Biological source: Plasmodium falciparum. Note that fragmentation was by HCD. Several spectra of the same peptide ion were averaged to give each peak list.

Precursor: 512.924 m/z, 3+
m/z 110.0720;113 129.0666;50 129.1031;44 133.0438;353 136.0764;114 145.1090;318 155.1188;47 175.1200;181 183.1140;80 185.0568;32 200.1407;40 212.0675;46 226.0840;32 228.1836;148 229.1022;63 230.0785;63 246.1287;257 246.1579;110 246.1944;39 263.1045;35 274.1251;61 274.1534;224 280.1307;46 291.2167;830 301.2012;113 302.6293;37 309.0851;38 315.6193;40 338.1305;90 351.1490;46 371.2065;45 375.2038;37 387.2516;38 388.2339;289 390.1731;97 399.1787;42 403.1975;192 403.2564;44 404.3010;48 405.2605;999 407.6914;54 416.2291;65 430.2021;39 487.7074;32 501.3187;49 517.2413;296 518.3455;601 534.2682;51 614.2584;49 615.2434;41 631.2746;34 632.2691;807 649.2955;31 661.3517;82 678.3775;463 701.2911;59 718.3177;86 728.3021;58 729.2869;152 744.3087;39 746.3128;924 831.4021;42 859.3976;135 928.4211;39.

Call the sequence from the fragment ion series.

The 3+ precursor at m/z 512.924 corresponds to a neutral mass of 1535.750 Da.

y ladder, read from the C-terminal end, beginning with water plus a proton (19.018):
y1 291.2167: +272.1989 = K(+144.10)
y2 405.2605: +114.0438 = N
y3 518.3455: +113.0850 = L/I
y? 678.3775: +160.0320 = a gap consistent with C + G
From the last y ion to the intact peptide (MH+): 858.38 = a gap of unknown composition

b series, read from the N-terminus, starting from a proton (1.007):
b1 274.1534: +273.1461 = E with the terminal +144.10
b2 403.1975: +129.0441 = E
b3 517.2413: +114.0438 = N
b4 632.2691: +115.0278 = D
b5 746.3128: +114.0437 = N
b6 859.3976: +113.0848 = L/I

The steps fix [iTRAQ4plex]-EENDNL[gap 160.0320]LNK[iTRAQ4plex], where a mass stands for residues that they leave open. L stands for leucine or isoleucine, which have the same mass.

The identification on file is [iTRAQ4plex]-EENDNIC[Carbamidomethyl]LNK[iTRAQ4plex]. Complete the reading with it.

160.0320: C[Carbamidomethyl], 160.031 by calculation
Peptide mass: 1535.749 Da (calculated).

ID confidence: very high
Assignments: 133.0438 (imm. C(cam)) | 145.1090 (intact tag) | 230.0785 (internal ND) | 246.1287 (internal IC[Carbamidomethyl]-CO) | 246.1579 (a1) | 274.1251 (internal IC[Carbamidomethyl]) | 274.1534 (b1) | 291.2167 (y1) | 375.2038 (a2) | 387.2516 (y2-H2O) | 388.2339 (y2-NH3) | 403.1975 (b2) | 405.2605 (y2) | 501.3187 (y3-NH3) | 517.2413 (b3) | 518.3455 (y3) | 614.2584 (b4-H2O) | 615.2434 (b4-NH3) | 632.2691 (b4) | 661.3517 (y4-NH3) | 678.3775 (y4) | 718.3177 (a5) | 728.3021 (b5-H2O) | 729.2869 (b5-NH3) | 746.3128 (b5) | 831.4021 (a6) | 859.3976 (b6)